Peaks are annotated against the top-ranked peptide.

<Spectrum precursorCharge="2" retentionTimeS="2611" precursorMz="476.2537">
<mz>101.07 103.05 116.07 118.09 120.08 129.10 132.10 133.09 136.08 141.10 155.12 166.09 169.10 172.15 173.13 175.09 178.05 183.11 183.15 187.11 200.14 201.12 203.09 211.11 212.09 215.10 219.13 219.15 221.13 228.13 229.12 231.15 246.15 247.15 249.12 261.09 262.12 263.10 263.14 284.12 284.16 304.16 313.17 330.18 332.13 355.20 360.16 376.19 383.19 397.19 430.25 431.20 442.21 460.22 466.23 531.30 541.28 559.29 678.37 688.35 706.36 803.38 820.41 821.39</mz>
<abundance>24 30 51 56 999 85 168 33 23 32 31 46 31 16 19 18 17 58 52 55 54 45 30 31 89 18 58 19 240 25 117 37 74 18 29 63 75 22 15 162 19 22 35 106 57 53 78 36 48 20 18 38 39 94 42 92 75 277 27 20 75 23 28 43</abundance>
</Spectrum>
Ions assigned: 120.08 immonium F | 559.29 b5 | 132.10 y1 | 229.12 y2-17 | 460.22 b4 | 531.30 a5 | 360.16 internal MEV | 262.12 internal FN | 706.36 b6 | 541.28 b5-18 | 246.15 y2 | 261.09 internal ME | 183.11 b2-17 | 332.13 internal AME | 200.14 b2 | 442.21 b4-18 | 431.20 internal AMEV | 376.19 y3-17 | 313.17 b3-18 | 203.09 internal AM | 820.41 b7 | 678.37 a6 | 228.13 y2-18 | 803.38 b7-17 | 688.35 b6-18 | 219.15 internal VF-28 | 175.09 internal AM-28 | 247.15 internal VF | 172.15 a2
Candidates, best first:
#1 KAMEVFNL, firm, 99%
Modified residues: none | Theoretical neutral mass: 950.4895 Da | Precursor mass error: +3.5 ppm | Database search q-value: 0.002 | Specificity: one end was not made by the enzyme | Residues whose order the peaks leave open: K1-A2, M3-E4

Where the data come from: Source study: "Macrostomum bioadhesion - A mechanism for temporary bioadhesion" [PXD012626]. The biological material was derived from Macrostomum lignano. Recorded for this sample: strain: DV1; material: tail tissue; extract: deglycosylated. Enzymatic digestion was performed using Lys-N. Instrument: Q Exactive (fragmentation by HCD).